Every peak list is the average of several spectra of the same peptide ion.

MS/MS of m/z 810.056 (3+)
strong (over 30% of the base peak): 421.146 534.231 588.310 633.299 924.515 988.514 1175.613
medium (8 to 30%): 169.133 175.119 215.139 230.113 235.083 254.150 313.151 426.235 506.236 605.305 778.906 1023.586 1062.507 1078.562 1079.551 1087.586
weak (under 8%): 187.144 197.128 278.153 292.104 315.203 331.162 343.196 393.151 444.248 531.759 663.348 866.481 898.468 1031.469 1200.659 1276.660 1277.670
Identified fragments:
531.76: y9^2
605.31: y10^2
898.47: b9
1031.47: y18^2
1062.51: y9
Proposed peptide: GLPVTEVSDYTGFPEMMDGRVK
Confidence: possible, 60%
Other candidates: none

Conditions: The sample was obtained from Escherichia coli. Fragmented using HCD.